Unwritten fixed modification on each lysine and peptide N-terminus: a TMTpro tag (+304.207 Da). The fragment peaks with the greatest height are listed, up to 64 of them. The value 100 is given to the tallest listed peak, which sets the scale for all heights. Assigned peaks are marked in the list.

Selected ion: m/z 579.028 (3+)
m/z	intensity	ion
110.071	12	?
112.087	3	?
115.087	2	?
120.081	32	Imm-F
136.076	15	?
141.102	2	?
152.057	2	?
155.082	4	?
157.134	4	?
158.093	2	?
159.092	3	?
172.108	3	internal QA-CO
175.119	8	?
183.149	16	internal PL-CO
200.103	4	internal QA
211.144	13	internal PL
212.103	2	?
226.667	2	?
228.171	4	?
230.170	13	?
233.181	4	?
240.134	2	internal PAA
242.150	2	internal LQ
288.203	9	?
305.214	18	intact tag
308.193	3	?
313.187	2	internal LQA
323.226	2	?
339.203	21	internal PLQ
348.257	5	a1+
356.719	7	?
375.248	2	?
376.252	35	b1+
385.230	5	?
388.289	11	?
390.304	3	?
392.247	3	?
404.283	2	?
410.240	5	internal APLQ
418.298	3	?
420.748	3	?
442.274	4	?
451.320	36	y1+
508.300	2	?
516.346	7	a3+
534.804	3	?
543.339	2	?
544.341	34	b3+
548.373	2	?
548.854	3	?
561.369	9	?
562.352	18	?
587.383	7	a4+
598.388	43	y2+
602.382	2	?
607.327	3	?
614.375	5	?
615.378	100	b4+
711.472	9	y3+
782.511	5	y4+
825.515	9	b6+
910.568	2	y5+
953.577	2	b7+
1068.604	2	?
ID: APAAPLQAIFK (very high)
Mods: only the fixed ones
Chemical formula: C70[13C]14H137N15[15N]4O19
Calculated monoisotopic mass: 1734.0689 Da
Protein: Ras-responsive element-binding protein 1 (RREB1, Q92766)
Taxon: Homo sapiens
Order not fixed by the main ion series: P2-A3, P5-L6

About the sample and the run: Sample source (organism): Homo sapiens. Sample details: strain: LNCaP; material: nuclear lysate. enzyme=trypsin. Instrument used: Orbitrap Exploris 480. Fragmentation used: HCD.